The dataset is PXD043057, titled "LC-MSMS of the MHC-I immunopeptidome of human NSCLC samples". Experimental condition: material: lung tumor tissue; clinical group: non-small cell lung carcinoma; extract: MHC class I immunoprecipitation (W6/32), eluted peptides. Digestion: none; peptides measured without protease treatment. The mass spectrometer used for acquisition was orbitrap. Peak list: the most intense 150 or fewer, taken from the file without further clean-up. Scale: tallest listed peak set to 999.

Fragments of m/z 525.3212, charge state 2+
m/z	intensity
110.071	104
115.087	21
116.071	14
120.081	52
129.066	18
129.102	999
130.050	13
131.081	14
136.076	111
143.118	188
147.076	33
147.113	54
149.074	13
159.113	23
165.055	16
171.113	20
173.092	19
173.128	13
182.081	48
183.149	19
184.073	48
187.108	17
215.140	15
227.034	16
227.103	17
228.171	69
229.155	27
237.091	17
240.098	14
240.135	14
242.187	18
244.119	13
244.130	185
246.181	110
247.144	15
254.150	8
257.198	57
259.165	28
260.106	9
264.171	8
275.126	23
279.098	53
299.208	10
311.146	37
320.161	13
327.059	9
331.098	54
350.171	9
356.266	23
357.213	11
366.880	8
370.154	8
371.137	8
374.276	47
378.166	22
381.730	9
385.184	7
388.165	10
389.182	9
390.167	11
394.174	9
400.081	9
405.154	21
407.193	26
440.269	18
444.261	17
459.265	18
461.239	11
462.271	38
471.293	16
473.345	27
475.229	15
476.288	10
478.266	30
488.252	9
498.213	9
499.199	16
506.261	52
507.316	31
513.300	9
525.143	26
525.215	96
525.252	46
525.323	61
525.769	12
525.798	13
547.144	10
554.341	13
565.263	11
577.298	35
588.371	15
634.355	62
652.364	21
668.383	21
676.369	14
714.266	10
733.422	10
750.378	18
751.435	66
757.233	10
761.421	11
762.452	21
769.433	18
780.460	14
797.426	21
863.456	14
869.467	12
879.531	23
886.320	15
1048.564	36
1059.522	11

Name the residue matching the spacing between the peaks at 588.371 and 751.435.
Observed 163.064, residue mass 163.063, matched to tyrosine (Y).

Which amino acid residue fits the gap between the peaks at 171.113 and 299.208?
The two peaks differ by 128.095; this matches lysine (K), residue mass 128.095.

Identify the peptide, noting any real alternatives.
1) GLKYDVKKV [near certain, 99%]

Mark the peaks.
Imm-Y (136.076), a2 (143.118), b2 (171.113), y2-H2O (228.171), y2-NH3 (229.155), y2 (246.181), b3 (299.208), y3-H2O (356.266), y3 (374.276), YDV internal (378.166), KYD internal (407.193), y7++ (440.269), b4-H2O (444.261), b4 (462.271), DVKK internal (471.293), y4 (473.345), KYDV internal (506.261), p++ (525.323), b5 (577.298), y5 (588.371), b6 (676.369), y6-H2O (733.422), y6 (751.435), y7 (879.531)